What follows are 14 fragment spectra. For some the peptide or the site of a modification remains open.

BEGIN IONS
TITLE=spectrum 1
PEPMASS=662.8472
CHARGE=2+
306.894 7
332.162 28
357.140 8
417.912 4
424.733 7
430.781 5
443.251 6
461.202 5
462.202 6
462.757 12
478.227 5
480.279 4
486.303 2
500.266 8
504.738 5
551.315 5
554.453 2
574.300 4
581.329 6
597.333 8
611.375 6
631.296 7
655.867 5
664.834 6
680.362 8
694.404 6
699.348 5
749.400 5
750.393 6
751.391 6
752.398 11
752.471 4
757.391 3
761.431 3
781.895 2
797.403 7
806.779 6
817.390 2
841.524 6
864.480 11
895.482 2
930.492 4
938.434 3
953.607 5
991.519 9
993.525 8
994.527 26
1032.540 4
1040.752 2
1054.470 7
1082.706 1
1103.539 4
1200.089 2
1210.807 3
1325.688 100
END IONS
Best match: MK[+72.0211]EIAEAYLGK
Certainty: 0.90
Theoretical neutral mass: 1323.6744 Da; Mass error: +4.1 ppm; Protein's organism: Mus musculus; Observed mass: 1323.680 Da; Order not shown by the fragments: L9-K11
Assigned peaks: b2 332.162 | y8 864.480 | y9 993.525 | y10²⁺ 597.333 | y6 680.362 | y7 751.391 | int K[+72.0211]EI 443.251 | y5 551.315 | b3 461.202 | b8²⁺ 504.738 | y4 480.279 | b4 574.300 | b9-H2O 1103.539

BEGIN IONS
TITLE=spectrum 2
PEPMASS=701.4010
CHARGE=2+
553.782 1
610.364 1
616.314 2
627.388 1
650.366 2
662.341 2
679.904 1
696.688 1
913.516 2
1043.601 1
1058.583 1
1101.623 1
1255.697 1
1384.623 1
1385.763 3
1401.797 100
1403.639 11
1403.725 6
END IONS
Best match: KATVNLLGDEK[+86.0368]K
Certainty: 0.30
Next best: KATVNLLGDEKK[+86.0368] (0.10)
Localization is not certain.
Observed mass: 1400.787 Da
Assigned peaks for the first candidate: precursor 1401.797 | y5 662.341 | b6-NH3 610.364 | y9 1101.623 | b11 1255.697 | b6 627.388

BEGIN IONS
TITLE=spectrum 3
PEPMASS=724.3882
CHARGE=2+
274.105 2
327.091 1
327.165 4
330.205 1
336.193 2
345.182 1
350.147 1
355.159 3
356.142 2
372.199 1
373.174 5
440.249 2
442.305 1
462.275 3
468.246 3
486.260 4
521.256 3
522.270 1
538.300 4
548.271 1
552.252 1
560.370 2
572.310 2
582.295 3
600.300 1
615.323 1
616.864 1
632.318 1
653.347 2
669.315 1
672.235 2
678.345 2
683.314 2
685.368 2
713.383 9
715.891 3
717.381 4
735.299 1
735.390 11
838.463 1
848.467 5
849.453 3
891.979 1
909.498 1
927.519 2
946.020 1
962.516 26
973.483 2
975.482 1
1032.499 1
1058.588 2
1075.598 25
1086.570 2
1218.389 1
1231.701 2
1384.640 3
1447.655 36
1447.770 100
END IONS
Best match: ESGVINLK[+86.0368]DATSK
Certainty: 0.90
Theoretical neutral mass: 1446.7566 Da; Mass error: +3.6 ppm; Protein's organism: Mus musculus; Observed mass: 1446.762 Da; Order not shown by the fragments: E1-S2, D9-K13
Assigned peaks: precursor 1447.770 | y8 962.516 | y9 1075.598 | y6 735.390 | b7 713.383 | y7 848.467 | b4 373.174 | y6-H2O 717.381 | b5 486.260 | y9²⁺ 538.300 | b5-H2O 468.246 | b4-H2O 355.159 | y5 521.256 | b6-H2O 582.295 | b8 927.519 | y9-NH3 1058.588 | b3 274.105 | y11 1231.701 | b6 600.300 | b8-H2O 909.498

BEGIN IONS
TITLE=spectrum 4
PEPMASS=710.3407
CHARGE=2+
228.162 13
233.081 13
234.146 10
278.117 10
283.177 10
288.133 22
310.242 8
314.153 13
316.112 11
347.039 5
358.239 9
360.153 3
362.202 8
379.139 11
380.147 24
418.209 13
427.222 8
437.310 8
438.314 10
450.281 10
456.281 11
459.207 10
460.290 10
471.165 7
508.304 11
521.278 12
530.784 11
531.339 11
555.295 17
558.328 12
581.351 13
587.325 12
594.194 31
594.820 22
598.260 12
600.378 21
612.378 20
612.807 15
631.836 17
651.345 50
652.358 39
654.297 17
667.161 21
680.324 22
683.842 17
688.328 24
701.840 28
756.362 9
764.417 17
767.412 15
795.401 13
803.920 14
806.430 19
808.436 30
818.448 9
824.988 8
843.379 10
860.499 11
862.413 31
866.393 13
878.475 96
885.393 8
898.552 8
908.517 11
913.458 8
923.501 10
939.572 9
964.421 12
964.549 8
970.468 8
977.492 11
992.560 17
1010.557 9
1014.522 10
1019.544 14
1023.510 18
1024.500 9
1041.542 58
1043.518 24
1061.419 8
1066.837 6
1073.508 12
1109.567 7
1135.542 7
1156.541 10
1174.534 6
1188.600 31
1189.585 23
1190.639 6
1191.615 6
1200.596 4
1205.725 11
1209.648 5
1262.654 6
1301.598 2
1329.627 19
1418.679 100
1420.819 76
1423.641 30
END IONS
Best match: AC[+57.0215]FYNLDK[+86.0368]FR
Certainty: 0.80
Observed mass: 1418.667 Da
Assigned peaks: y6 878.475 | y7 1041.542 | y4 651.345 | y8 1188.600 | precursor-NH3²⁺ 701.840 | y7-H2O 1023.510 | y5 764.417 | y7²⁺ 521.278 | b3 379.139 | y7-NH3 1024.500

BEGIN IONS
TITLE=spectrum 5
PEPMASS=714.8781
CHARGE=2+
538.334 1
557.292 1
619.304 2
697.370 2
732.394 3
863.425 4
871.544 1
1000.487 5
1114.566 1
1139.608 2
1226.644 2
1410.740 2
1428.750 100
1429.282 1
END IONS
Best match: TTLLHMLK[+86.0368]DDR
Certainty: 0.85
Theoretical neutral mass: 1427.7442 Da; Mass error: -1.8 ppm; Observed mass: 1427.742 Da; Order not shown by the fragments: K8-D9, D10-R11
Assigned peaks: precursor 1428.750 | y7 1000.487 | y6 863.425 | y5 732.394 | y4 619.304 | b9 1139.608 | y9 1226.644 | b6 697.370 | y8²⁺ 557.292

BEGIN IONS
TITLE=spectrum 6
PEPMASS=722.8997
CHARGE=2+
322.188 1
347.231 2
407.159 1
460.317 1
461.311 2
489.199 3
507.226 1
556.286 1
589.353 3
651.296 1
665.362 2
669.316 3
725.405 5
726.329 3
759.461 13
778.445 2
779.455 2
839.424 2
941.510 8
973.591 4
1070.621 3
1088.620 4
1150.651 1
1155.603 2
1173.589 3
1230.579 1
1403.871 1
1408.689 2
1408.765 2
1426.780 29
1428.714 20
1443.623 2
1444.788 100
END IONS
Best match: QDLDK[+86.0368]GLELISK
Certainty: 0.90
Theoretical neutral mass: 1443.7821 Da; Mass error: +1.9 ppm; Observed mass: 1443.785 Da; Order not shown by the fragments: Q1-L3, G6-L7, I10-K12
Assigned peaks: precursor 1444.788 | y7 759.461 | y9 1088.620 | y8 973.591 | b5-NH3 669.316 | y5 589.353 | y9-H2O 1070.621 | b6-NH3 726.329 | y3 347.231 | b7-NH3 839.424 | y4 460.317

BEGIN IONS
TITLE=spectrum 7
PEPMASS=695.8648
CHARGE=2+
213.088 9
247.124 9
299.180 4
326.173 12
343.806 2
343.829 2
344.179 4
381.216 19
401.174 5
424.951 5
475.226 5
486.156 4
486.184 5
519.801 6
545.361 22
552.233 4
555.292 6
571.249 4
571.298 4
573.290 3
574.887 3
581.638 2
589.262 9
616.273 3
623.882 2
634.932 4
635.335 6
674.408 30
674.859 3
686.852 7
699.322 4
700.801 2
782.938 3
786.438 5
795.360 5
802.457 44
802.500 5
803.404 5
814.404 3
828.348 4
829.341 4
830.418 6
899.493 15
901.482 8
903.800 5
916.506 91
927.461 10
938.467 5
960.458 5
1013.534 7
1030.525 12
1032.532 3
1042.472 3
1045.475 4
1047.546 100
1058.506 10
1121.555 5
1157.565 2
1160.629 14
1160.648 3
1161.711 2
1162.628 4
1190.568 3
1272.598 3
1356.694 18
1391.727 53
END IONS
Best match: ETIMNQEK[+86.0368]LAK
Certainty: 0.85
Theoretical neutral mass: 1389.7174 Da; Mass error: -1.7 ppm; Protein's organism: Mus musculus; Observed mass: 1389.715 Da; Order not shown by the fragments: E1-T2, K8-K11
Assigned peaks: y8 1047.546 | y7 916.506 | y6 802.457 | y5 674.408 | y4 545.361 | y7-NH3 899.493 | y9 1160.629 | y8-NH3 1030.525 | b3-H2O 326.173 | b5 589.262 | b2-H2O 213.088 | precursor-H2O²⁺ 686.852 | b4 475.226 | b5-H2O 571.249 | b3 344.179 | b7-NH3 829.341 | b7-H2O 828.348 | b6-H2O 699.322 | b8-H2O 1042.472

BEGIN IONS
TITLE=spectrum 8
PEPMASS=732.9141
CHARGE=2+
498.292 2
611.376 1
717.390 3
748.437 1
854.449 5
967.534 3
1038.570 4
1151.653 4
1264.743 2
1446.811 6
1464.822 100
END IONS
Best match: EAILAIHK[+86.0368]EAQR
Certainty: 0.75
Observed mass: 1463.814 Da
Assigned peaks: precursor 1464.822 | y6 854.449 | y9 1151.653 | y8 1038.570 | y7 967.534 | y5 717.390 | b5 498.292 | y10 1264.743 | b7 748.437 | b6 611.376

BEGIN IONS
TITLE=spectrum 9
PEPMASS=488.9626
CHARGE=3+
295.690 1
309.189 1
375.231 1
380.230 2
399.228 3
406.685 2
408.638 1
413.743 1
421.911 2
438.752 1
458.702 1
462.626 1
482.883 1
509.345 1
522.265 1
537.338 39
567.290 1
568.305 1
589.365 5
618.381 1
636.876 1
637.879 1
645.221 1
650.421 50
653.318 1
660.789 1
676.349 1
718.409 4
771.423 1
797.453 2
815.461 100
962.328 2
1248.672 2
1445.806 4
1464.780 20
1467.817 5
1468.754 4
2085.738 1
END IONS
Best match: KPTPIIPEK[+86.0368]TVR
Certainty: 0.40
Observed mass: 1463.866 Da
Assigned peaks: y6 815.461 | b6 650.421 | b5 537.338 | y4 589.365 | y5 718.409 | y6-H2O²⁺ 399.228 | y9³⁺ 380.230 | y6-H2O 797.453 | a5 509.345 | b11-H2O²⁺ 636.876 | y3 375.231 | b3-H2O 309.189

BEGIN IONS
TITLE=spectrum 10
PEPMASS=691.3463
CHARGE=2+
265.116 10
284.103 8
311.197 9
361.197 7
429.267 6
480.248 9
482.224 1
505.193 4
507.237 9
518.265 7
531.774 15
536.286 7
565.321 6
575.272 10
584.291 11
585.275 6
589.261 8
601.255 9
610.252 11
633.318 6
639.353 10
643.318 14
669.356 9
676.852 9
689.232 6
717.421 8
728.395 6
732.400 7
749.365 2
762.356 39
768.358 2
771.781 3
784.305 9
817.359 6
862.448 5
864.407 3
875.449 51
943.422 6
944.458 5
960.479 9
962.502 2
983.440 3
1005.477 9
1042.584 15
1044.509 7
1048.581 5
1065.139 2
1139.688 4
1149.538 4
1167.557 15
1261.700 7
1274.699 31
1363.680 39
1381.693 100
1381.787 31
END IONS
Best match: LTYEIEDEK[+86.0368]R
Certainty: 0.90
Theoretical neutral mass: 1380.6773 Da; Mass error: +0.6 ppm; Protein's organism: Mus musculus; Observed mass: 1380.678 Da; Order not shown by the fragments: L1-T2, Y3-E4, E8-R10
Assigned peaks: y6 875.449 | y5 762.356 | y8 1167.557 | y8²⁺ 584.291 | y8-H2O²⁺ 575.272 | b4 507.237 | y4 633.318 | y8-H2O 1149.538 | b7 864.407 | b6 749.365

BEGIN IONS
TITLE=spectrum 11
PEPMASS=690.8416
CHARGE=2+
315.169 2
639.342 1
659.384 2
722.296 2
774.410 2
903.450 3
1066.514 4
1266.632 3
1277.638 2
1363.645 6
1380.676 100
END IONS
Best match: NK[+72.0211]YEDEINKR
Certainty: 0.40
Observed mass: 1379.669 Da
Assigned peaks: precursor 1380.676 | y8 1066.514 | y9 1266.632 | y7 903.450 | b2 315.169 | y5 659.384 | y6 774.410 | b5 722.296

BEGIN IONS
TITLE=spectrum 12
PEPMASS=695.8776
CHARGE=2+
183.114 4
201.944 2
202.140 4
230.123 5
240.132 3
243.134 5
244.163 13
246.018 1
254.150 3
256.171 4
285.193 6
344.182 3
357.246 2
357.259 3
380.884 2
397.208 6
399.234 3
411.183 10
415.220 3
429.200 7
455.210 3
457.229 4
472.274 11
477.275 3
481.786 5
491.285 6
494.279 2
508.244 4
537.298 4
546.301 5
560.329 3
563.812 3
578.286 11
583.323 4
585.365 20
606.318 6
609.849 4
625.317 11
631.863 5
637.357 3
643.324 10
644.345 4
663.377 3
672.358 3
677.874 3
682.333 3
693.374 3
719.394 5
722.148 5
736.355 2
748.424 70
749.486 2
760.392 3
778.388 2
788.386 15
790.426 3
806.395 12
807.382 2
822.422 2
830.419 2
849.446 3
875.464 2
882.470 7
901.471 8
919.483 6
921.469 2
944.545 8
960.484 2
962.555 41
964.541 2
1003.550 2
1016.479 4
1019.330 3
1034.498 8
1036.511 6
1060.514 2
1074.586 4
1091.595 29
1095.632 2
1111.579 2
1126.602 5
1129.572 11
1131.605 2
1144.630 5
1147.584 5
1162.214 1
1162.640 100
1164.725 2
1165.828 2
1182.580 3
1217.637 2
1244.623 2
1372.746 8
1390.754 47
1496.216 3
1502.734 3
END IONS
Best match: EVAEK[+86.0368]YLDIPK
Certainty: 0.90
Theoretical neutral mass: 1389.7391 Da; Mass error: +1.1 ppm; Observed mass: 1389.741 Da; Order not shown by the fragments: E1-V2
Assigned peaks: y9 1162.640 | y6 748.424 | y7 962.555 | y8 1091.595 | y5 585.365 | b6-H2O 788.386 | y2 244.163 | b6 806.395 | b9-H2O 1129.572 | b5-H2O 625.317 | y4 472.274 | b5 643.324 | b4-H2O 411.183 | b8 1034.498 | y7-H2O 944.545 | b7-H2O 901.471 | b4 429.200 | b7 919.483 | int AEK[+86.0368]-H2O 397.208 | int K[+86.0368]YL 491.285 | y9-H2O 1144.630 | b9 1147.584 | y8²⁺ 546.301 | y7²⁺ 481.786 | b8-H2O 1016.479 | y8-NH3 1074.586 | y8-H2O²⁺ 537.298 | int AEK[+86.0368] 415.220 | int EK[+86.0368] 344.182 | y3 357.246 | b10 1244.623

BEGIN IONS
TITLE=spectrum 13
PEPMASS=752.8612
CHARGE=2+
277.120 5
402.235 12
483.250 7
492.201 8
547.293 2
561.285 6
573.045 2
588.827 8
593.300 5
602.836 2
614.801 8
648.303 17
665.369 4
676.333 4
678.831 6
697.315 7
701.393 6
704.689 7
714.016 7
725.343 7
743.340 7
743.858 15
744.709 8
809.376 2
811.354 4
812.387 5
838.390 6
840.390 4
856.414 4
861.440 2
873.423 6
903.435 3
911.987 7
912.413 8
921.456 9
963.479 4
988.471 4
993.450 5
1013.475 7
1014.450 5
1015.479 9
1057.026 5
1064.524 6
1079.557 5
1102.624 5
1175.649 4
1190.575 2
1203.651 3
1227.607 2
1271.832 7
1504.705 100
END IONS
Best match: FEK[+86.0368]TTYMDPTGK selected as M+1
Certainty: 0.90
Theoretical neutral mass: 1502.6963 Da; Protein's organism: Mus musculus; Observed mass: 1503.708 Da (M+1 peak); Order not shown by the fragments: M7-D8, P9-K12
Assigned peaks: y6 648.303 | precursor-NH3²⁺ 743.858 | y4 402.235 | y8 912.413 | y9 1013.475 | precursor-H2O²⁺ 743.340 | b6-H2O 838.390 | y11²⁺ 678.831 | b2 277.120 | y7 811.354 | b6 856.414 | b5-NH3 676.333 | y10 1227.607

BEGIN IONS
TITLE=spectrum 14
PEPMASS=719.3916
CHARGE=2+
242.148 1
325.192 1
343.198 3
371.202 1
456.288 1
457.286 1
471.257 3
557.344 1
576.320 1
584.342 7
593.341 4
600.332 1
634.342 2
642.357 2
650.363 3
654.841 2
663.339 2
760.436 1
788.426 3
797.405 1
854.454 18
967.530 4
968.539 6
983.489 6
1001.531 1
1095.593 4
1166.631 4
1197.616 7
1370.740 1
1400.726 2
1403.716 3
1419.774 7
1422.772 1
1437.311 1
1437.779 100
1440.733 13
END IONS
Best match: K[+72.0211]AAQLGFGGVYVR
Certainty: 0.90
Theoretical neutral mass: 1436.7776 Da; Mass error: -6.2 ppm; Protein's organism: Mus musculus; Observed mass: 1436.769 Da; Order not shown by the fragments: K1-A2, G6-F7, G9-V10, Y11-R13
Assigned peaks: precursor 1437.779 | y8 854.454 | b5 584.342 | y10 1095.593 | y5 593.341 | y9 967.530 | y11 1166.631 | y6 650.363 | b3 343.198 | b7 788.426 | b4 471.257 | a7 760.436 | y5-NH3 576.320 | b3-H2O 325.192 | b10 1001.531

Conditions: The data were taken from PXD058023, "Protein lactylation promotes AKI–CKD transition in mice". Source organism: Mus musculus. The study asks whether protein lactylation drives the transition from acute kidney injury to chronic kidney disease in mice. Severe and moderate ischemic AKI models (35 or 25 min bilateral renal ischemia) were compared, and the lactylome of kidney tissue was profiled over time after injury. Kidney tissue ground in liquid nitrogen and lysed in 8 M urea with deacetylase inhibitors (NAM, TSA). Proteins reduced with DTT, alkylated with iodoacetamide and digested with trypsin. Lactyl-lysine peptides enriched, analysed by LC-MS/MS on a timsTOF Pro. Digest: trypsin. Recorded on timsTOF Pro. Note that fragments of known charge are reported as if singly charged.